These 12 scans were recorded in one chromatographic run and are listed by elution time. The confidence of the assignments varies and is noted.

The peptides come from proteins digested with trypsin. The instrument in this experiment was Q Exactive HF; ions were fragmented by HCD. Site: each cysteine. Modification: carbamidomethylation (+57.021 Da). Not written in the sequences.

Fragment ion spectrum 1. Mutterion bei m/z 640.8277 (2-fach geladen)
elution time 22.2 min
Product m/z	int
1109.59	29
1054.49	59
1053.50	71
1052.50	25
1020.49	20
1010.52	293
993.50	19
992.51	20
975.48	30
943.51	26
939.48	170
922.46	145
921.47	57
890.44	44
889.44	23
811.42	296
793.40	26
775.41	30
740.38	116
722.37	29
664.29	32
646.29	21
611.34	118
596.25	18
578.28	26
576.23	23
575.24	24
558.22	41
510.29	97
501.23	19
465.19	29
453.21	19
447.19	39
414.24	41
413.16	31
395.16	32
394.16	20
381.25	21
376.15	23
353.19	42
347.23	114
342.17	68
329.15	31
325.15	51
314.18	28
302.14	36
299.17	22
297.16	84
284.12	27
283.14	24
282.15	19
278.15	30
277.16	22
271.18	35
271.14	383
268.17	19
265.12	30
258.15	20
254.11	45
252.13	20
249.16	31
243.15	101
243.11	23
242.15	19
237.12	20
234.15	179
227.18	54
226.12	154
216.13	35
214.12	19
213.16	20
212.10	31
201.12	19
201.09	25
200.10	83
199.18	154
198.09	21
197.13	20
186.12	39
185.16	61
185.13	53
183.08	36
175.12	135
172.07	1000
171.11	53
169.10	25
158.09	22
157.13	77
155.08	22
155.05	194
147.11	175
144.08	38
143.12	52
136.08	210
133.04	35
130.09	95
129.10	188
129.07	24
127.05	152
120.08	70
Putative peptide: unassigned

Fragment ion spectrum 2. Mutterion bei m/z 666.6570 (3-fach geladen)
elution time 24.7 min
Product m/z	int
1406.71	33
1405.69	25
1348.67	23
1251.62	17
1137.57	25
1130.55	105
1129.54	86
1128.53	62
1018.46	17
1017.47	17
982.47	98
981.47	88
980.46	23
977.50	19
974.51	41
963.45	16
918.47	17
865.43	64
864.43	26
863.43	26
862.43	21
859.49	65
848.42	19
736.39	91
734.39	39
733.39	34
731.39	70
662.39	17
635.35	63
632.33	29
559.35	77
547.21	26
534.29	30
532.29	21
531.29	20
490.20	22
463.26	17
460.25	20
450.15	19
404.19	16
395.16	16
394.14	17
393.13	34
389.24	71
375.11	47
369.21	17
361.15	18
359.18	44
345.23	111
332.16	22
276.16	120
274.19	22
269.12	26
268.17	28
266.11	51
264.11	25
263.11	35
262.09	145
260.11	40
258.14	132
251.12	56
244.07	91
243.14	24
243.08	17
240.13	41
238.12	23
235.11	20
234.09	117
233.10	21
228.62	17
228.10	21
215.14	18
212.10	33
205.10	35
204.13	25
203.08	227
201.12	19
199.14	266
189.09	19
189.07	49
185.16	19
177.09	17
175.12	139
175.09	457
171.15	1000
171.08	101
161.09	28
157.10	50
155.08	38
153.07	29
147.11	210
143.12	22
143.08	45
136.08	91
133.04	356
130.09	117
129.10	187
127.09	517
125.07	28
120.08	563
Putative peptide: VVCTMGPNYDKGDGLLEK with an M+2 precursor
Posterior probability: 99%
Competing matches: none
PTMs: only the fixed ones
Explained intensity: 40%
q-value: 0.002
Residues the ladder does not order: T4-M5, G12-D13, G14-L15
Labelled peaks: [(129.10, "y1-H2O+"), (130.09, "y1-NH3+"), (133.04, "imm. C(cam)"), (136.08, "imm. Y"), (147.11, "y1+"), (171.15, "a2+"), (199.14, "b2+"), (258.14, "y2-H2O+"), (269.12, "int. GPN"), (276.16, "y2+"), (359.18, "b3+"), (361.15, "int. VCT"), (375.11, "int. CTM-H2O"), (389.24, "y3+"), (393.13, "int. CTM"), (450.15, "int. CTMG"), (490.20, "int. PNYD"), (559.35, "y5+"), (731.39, "y7+"), (859.49, "y8+"), (974.51, "y9+"), (1137.57, "y10+"), (1251.62, "y11+"), (1348.67, "y12+"), (1405.69, "y13+")]

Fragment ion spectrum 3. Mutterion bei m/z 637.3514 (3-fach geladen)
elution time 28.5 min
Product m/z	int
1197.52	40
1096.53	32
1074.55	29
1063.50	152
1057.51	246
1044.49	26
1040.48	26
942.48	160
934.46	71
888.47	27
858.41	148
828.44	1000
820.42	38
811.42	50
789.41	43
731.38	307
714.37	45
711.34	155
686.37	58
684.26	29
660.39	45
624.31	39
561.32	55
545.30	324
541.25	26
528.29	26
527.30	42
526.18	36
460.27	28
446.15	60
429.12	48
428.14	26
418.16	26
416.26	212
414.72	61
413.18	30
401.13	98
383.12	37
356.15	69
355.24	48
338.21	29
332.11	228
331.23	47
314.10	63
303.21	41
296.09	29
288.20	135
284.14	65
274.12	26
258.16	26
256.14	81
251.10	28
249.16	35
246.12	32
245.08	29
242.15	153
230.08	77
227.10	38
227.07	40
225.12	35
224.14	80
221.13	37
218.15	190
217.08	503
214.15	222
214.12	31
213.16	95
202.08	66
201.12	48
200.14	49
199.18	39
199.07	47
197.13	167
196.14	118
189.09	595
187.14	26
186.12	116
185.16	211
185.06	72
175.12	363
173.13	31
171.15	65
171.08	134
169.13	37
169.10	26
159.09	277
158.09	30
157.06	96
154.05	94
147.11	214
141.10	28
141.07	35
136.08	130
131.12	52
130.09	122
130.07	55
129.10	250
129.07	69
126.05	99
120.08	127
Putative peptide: QLLQSLGREPTPEEIAK with an M+1 precursor
Posterior probability: 90%
Competing matches: none
PTMs: none
Explained intensity: 15%
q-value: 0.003
Residues the ladder does not order: Q1-L2, Q4-T11, P12-E13
Labelled peaks: [(129.10, "y1-H2O+"), (130.09, "y1-NH3+"), (147.11, "y1+"), (200.14, "y2-H2O+"), (201.12, "y2-NH3+"), (214.15, "a2+"), (218.15, "y2+"), (224.14, "b2-H2O+"), (225.12, "b2-NH3+"), (242.15, "b2+"), (331.23, "y3+"), (338.21, "b3-NH3+"), (355.24, "b3+"), (460.27, "y4+"), (686.37, "y6+")]

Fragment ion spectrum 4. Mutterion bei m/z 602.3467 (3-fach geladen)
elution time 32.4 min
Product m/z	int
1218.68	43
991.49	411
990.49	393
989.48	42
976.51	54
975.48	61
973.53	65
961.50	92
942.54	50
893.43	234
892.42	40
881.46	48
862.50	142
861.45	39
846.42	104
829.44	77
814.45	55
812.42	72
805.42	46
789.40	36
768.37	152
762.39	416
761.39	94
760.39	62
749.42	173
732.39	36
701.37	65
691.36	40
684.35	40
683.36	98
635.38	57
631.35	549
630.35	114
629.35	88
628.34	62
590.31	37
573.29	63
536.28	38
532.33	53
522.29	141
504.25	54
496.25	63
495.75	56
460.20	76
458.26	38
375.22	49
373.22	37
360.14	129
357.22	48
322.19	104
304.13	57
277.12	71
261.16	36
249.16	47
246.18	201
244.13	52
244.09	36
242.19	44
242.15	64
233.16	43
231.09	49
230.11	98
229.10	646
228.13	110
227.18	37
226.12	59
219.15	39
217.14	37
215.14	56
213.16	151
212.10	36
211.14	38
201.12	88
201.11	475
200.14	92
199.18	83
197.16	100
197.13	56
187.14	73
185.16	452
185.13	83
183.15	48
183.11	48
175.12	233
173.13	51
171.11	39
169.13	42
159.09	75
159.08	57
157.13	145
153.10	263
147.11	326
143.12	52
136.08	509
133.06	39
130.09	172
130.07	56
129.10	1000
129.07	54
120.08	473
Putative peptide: KITDKDIQINIFEVK with an M+1 precursor
Posterior probability: 98%
Competing matches: none
PTMs: none
Explained intensity: 25%
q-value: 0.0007
Residues the ladder does not order: K1-I2, T3-D4, D6-Q8
Labelled peaks: [(120.08, "imm. F"), (129.10, "y1-H2O+"), (130.09, "y1-NH3+"), (147.11, "y1+"), (242.19, "b2+"), (246.18, "y2+"), (357.22, "y3-H2O+"), (375.22, "y3+"), (458.26, "b4+"), (522.29, "y4+"), (635.38, "y5+"), (684.35, "b6-NH3+"), (732.39, "y6-NH3+"), (749.42, "y6+"), (862.50, "y7+"), (942.54, "b8+"), (973.53, "y8-NH3+"), (1218.68, "y10+")]

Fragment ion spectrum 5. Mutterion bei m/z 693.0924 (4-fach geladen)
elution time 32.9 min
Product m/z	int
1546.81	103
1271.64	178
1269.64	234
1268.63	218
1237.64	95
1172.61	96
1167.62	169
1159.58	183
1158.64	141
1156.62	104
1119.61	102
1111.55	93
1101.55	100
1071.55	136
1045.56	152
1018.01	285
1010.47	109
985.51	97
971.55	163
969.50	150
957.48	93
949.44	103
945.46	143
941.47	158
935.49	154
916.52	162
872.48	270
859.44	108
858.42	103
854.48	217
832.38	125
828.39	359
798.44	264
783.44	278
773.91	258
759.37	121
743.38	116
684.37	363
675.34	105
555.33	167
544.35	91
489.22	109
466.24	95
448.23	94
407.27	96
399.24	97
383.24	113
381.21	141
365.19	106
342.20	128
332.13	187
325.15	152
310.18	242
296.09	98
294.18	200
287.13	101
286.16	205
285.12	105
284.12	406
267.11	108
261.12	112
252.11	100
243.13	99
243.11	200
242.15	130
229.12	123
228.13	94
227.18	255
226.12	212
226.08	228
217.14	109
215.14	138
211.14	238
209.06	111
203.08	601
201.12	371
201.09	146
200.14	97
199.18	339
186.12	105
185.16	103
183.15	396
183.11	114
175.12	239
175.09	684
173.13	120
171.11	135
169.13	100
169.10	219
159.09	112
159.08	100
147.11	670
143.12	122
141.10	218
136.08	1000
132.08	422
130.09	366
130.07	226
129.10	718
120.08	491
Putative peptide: MAEPIVDSEGKELVPADMAVEATHVK with an M+3 precursor
Posterior probability: 90%
Competing matches: none
PTMs: none
Explained intensity: 28%
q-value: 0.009
Residues the ladder does not order: M1-A2, P4-V14, P15-D17, A22-T23, H24-V25
Labelled peaks: [(129.10, "y1-H2O+"), (130.09, "y1-NH3+"), (147.11, "y1+"), (175.09, "a2+"), (203.08, "b2+"), (284.12, "int. PAD"), (332.13, "b3+"), (342.20, "int. ELV"), (383.24, "y3+"), (555.33, "y5+"), (675.34, "y13-H2O++"), (684.37, "y6+"), (783.44, "y7+"), (854.48, "y8+"), (985.51, "y9+"), (1268.63, "y12+"), (1269.64, "y12+ isotope")]

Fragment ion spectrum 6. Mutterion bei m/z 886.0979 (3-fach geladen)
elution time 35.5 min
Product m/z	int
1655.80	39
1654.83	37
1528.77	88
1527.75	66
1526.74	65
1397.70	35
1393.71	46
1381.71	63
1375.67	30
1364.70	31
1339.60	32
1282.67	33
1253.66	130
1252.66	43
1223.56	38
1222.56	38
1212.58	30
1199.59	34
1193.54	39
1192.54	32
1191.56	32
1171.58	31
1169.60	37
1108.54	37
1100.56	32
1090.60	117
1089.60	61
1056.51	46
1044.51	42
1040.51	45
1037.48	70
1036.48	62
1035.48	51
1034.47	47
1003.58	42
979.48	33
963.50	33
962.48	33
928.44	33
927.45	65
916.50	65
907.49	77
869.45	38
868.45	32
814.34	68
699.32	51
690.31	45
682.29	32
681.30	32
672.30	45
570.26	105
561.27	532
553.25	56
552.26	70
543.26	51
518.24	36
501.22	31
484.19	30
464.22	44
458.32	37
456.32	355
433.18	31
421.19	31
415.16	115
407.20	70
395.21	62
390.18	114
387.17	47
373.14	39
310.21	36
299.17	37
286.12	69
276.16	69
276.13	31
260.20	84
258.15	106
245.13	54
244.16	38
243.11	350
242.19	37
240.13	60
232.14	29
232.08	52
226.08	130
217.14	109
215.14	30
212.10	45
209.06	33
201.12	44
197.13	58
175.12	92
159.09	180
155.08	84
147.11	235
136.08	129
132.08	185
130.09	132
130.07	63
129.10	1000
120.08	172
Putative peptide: CGIKQ[-17.0265]EDIITCRPADLLEPGMEK
Posterior probability: 70%
Competing matches: none
Labelled peaks: [(129.10, "y1-H2O+"), (130.07, "y2-NH3++"), (130.09, "y1-NH3+"), (147.11, "y1+"), (258.15, "y2-H2O+"), (276.16, "y2+"), (286.12, "int. PGM"), (407.20, "y3+"), (415.16, "int. EPGM"), (464.22, "y4+"), (543.26, "y5-H2O+"), (552.26, "b5-H2O+"), (553.25, "b5-NH3+"), (561.27, "y5+"), (570.26, "b5+"), (672.30, "y6-H2O+"), (681.30, "b6-H2O+"), (682.29, "b6-NH3+"), (690.31, "y6+"), (699.32, "b6+"), (814.34, "b7+"), (916.50, "y8+"), (927.45, "b16++"), (979.48, "y17++"), (1035.48, "y18-NH3++"), (1040.51, "b9+"), (1199.59, "y11+")]

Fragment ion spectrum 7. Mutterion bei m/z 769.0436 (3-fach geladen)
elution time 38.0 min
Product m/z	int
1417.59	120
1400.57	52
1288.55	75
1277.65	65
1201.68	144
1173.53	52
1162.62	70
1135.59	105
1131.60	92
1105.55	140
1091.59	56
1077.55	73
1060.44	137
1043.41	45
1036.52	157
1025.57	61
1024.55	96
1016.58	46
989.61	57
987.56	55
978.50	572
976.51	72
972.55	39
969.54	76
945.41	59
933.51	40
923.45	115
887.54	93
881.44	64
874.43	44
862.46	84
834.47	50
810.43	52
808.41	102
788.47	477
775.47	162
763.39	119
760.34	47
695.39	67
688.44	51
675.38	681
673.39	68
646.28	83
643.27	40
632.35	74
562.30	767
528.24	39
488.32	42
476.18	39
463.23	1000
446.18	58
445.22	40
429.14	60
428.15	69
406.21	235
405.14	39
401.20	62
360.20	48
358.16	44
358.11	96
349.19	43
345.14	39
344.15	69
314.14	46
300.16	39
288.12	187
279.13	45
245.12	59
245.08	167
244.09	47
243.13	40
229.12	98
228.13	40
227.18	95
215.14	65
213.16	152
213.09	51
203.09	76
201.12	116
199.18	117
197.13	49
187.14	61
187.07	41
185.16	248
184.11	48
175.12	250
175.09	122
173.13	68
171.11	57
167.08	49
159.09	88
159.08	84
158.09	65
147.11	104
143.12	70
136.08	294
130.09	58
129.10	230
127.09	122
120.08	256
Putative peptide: AMSDAGLNNADIDEVILVGGSSR with an M+1 precursor
Posterior probability: 99%
Competing matches: none
PTMs: none
Explained intensity: 54%
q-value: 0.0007
Residues the ladder does not order: A1-M2, S3-D4, G6-L7, N9-A10
Labelled peaks: [(143.12, "int. GL-CO"), (158.09, "y1-NH3+"), (159.08, "int. DA-CO"), (171.11, "int. GL"), (175.09, "a2+"), (175.12, "y1+"), (185.16, "int. VI-CO"), (187.07, "int. DA"), (199.18, "int. IL-CO"), (201.12, "int. DI-CO"), (203.09, "b2+"), (213.16, "int. VI"), (227.18, "int. IL"), (228.13, "int. LN"), (229.12, "int. DI"), (244.09, "int. DAG"), (245.08, "int. DE"), (245.12, "y2-NH3+"), (344.15, "int. DID"), (349.19, "y3+"), (358.16, "int. IDE"), (405.14, "b4+"), (406.21, "y4+"), (445.22, "y5-H2O+"), (463.23, "y5+"), (476.18, "b5+"), (562.30, "y6+"), (646.28, "b7+"), (675.38, "y7+"), (760.34, "b8+"), (788.47, "y8+"), (887.54, "y9+"), (945.41, "b10+"), (1016.58, "y10+"), (1043.41, "b11-NH3+"), (1060.44, "b11+"), (1131.60, "y11+"), (1173.53, "b12+"), (1288.55, "b13+"), (1400.57, "b14-NH3+"), (1417.59, "b14+")]

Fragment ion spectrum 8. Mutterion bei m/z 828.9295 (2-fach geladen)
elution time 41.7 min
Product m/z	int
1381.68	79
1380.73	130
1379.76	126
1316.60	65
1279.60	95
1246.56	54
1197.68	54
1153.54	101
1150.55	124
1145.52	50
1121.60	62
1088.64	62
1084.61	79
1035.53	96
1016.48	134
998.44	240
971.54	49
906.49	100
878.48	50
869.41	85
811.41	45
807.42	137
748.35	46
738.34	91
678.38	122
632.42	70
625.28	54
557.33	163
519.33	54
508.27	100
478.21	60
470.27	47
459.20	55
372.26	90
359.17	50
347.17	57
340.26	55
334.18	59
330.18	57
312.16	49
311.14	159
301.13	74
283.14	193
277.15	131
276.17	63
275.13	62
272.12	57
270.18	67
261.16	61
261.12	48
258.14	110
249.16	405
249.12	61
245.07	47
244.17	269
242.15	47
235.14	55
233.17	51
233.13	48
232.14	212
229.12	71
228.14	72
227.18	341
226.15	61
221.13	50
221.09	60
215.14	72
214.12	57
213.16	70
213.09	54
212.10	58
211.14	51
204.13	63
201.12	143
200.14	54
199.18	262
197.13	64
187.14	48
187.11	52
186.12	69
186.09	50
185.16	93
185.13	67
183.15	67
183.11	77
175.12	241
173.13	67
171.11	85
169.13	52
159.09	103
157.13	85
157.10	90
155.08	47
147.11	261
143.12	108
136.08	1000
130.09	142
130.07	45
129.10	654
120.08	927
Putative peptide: ILIYHFMLFSDEK with an M+1 precursor
Posterior probability: 99%
Competing matches: none
PTMs: none
Explained intensity: 37%
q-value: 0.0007
Residues the ladder does not order: M7-L8, S10-E12
Labelled peaks: [(120.08, "imm. F"), (129.10, "y1-H2O+"), (130.09, "y1-NH3+"), (136.08, "imm. Y"), (147.11, "y1+"), (199.18, "a2+"), (227.18, "b2+"), (258.14, "y2-H2O+"), (340.26, "b3+"), (478.21, "y4+"), (625.28, "y5+"), (869.41, "y7+"), (1016.48, "y8+"), (1153.54, "y9+"), (1316.60, "y10+")]

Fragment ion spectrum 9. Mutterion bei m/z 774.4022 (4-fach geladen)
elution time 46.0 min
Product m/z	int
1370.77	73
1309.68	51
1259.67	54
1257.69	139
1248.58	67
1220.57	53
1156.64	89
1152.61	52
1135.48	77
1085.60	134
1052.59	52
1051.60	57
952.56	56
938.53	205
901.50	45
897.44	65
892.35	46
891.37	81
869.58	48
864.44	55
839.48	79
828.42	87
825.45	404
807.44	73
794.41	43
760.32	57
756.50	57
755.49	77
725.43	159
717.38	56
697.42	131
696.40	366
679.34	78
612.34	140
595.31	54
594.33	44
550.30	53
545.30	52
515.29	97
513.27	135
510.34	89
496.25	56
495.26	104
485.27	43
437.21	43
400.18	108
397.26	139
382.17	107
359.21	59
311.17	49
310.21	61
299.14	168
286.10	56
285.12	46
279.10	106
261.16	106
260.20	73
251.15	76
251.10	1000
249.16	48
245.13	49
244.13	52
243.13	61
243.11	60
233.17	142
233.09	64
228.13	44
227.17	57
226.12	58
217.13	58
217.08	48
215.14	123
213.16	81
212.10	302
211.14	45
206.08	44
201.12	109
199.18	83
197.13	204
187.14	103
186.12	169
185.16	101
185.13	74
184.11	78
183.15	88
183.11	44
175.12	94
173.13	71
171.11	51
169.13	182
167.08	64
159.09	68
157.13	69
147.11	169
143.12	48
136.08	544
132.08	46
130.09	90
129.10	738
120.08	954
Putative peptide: DYPNSTIVTDSVTSDKLTAFLEGELHLK with an M+1 precursor
Posterior probability: 85%
Competing matches: none
PTMs: none
Explained intensity: 51%
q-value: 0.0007
Residues the ladder does not order: D1-Y2, P3-V12, T13-S14, D15-K16, G23-E24
Labelled peaks: [(120.08, "imm. F"), (129.10, "y1-H2O+"), (130.09, "y1-NH3+"), (136.08, "imm. Y"), (147.11, "y1+"), (251.10, "a2+"), (260.20, "y2+"), (279.10, "b2+"), (299.14, "int. PNS"), (397.26, "y3+"), (400.18, "int. PNST"), (437.21, "int. GELH"), (510.34, "y4+"), (513.27, "int. PNSTI"), (612.34, "int. PNSTIV"), (696.40, "y6+"), (807.44, "y14++"), (825.45, "y7+"), (901.50, "y16++"), (938.53, "y8+"), (1085.60, "y9+"), (1156.64, "y10+"), (1257.69, "y11+"), (1370.77, "y12+")]

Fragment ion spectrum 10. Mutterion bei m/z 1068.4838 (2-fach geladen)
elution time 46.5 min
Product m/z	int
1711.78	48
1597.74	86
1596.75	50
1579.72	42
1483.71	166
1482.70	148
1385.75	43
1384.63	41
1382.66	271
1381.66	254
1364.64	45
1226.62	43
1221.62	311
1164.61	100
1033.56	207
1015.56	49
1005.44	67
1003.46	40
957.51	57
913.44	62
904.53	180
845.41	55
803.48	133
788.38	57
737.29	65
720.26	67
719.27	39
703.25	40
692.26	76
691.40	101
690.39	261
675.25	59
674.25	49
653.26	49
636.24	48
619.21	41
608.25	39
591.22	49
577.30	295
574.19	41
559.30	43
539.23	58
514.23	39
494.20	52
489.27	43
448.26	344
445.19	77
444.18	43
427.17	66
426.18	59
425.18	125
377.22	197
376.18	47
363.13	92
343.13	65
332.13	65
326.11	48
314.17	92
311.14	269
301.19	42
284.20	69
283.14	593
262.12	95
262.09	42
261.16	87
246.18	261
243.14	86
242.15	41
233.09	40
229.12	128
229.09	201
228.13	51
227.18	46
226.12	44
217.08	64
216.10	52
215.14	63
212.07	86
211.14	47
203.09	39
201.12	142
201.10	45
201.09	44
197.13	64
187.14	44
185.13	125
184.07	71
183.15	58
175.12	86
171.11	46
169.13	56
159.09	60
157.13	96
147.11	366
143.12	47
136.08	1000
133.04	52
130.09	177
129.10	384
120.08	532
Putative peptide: YFNNNTCGMETLLEAMVK with an M+1 precursor
Posterior probability: 99%
Competing matches: none
PTMs: only the fixed ones
Explained intensity: 72%
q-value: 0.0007
Residues the ladder does not order: Y1-F2
Labelled peaks: [(120.08, "imm. F"), (129.10, "y1-H2O+"), (130.09, "y1-NH3+"), (133.04, "imm. C(cam)"), (136.08, "imm. Y"), (147.11, "y1+"), (187.14, "int. TL-CO"), (197.13, "int. TL-H2O"), (201.09, "int. EA"), (201.10, "int. NN-CO"), (203.09, "int. AM"), (215.14, "int. TL"), (216.10, "int. NT"), (227.18, "int. LL"), (229.09, "int. NN"), (243.14, "int. LE"), (246.18, "y2+"), (262.09, "int. TC"), (262.12, "int. FN"), (283.14, "a2+"), (311.14, "b2+"), (314.17, "int. LEA"), (332.13, "int. EAM"), (377.22, "y3+"), (425.18, "b3+"), (444.18, "int. NNNT"), (448.26, "y4+"), (539.23, "b4+"), (577.30, "y5+"), (636.24, "b5-NH3+"), (653.26, "b5+"), (690.39, "y6+"), (737.29, "b6-NH3+"), (803.48, "y7+"), (904.53, "y8+"), (1015.56, "y9-H2O+"), (1033.56, "y9+"), (1164.61, "y10+"), (1221.62, "y11+"), (1364.64, "y12-NH3+"), (1381.66, "y12+"), (1382.66, "y12+ isotope"), (1482.70, "y13+"), (1483.71, "y13+ isotope"), (1579.72, "y14-NH3+"), (1596.75, "y14+"), (1597.74, "y14+ isotope")]

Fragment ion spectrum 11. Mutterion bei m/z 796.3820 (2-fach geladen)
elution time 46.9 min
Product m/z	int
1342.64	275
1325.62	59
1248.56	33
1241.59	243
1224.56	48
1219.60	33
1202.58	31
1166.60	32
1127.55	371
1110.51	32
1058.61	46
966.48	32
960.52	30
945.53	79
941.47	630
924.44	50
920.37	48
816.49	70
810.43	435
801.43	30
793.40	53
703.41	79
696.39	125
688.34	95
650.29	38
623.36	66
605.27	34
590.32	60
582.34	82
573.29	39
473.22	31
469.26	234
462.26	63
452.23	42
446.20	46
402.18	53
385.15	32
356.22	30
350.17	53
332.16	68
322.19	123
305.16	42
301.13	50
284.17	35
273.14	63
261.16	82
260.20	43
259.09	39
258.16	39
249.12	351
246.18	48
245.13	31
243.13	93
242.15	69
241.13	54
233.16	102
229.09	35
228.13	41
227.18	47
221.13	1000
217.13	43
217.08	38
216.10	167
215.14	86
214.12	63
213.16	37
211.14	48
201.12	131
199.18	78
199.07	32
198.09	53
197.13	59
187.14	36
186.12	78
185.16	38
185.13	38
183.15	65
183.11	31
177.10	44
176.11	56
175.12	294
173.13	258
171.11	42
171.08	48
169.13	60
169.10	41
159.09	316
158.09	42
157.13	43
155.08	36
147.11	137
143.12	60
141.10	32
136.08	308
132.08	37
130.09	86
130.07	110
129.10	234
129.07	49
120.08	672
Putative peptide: TFTNWMNNIFFR with an M+1 precursor
Posterior probability: 99%
Competing matches: none
PTMs: none
Explained intensity: 61%
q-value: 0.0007
Residues the ladder does not order: T1-F2
Labelled peaks: [(120.08, "imm. F"), (158.09, "y1-NH3+"), (159.09, "imm. W"), (175.12, "y1+"), (198.09, "int. TN-H2O"), (216.10, "int. TN"), (221.13, "a2+"), (228.13, "int. NI"), (229.09, "int. NN"), (233.16, "int. IF-CO"), (249.12, "b2+"), (261.16, "int. IF"), (273.14, "int. NW-CO"), (301.13, "int. NW"), (305.16, "y2-NH3+"), (322.19, "y2+"), (332.16, "b3-H2O+"), (350.17, "b3+"), (402.18, "int. TNW"), (446.20, "b4-H2O+"), (452.23, "y3-NH3+"), (469.26, "y3+"), (473.22, "int. MNNI"), (582.34, "y4+"), (650.29, "b5+"), (696.39, "y5+"), (793.40, "y6-NH3+"), (810.43, "y6+"), (924.44, "y7-NH3+"), (941.47, "y7+"), (1110.51, "y8-NH3+"), (1127.55, "y8+"), (1224.56, "y9-NH3+"), (1241.59, "y9+"), (1325.62, "y10-NH3+"), (1342.64, "y10+")]

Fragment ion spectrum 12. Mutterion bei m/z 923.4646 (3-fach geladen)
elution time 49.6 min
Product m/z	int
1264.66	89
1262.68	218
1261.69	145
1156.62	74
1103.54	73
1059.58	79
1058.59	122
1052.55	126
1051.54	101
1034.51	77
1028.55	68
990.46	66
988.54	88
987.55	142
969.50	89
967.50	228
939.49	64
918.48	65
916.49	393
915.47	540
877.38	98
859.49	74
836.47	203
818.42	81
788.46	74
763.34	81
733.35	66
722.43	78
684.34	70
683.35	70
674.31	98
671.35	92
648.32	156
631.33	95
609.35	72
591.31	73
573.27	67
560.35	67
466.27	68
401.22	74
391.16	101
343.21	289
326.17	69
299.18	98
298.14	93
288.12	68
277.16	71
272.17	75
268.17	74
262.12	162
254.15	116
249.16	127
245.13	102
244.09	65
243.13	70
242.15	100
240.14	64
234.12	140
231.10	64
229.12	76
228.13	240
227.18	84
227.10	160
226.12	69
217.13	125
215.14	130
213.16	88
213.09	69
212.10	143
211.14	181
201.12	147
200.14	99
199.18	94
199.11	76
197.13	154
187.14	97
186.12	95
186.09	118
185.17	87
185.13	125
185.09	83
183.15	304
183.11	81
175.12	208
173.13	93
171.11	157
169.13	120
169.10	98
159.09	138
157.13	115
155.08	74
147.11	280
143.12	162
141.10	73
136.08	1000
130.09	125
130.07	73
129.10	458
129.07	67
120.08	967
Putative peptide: SGPTNYIMGLSFITEGAIPFAAADPAR with an M+1 precursor
Posterior probability: 90%
Competing matches: none
PTMs: none
Explained intensity: 28%
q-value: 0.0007
Residues the ladder does not order: S1-I7, M8-L10, S11-E15, G16-A17, A21-D24, P25-A26
Labelled peaks: [(120.08, "imm. F"), (136.08, "imm. Y"), (175.12, "y1+"), (242.15, "int. GAI"), (288.12, "int. TEG"), (343.21, "y3+"), (573.27, "int. PFAAAD"), (671.35, "y7+"), (733.35, "b7+"), (818.42, "y8+"), (915.47, "y9+"), (1028.55, "y10+"), (1034.51, "b10+"), (1103.54, "b11-H2O+"), (1156.62, "y12+")]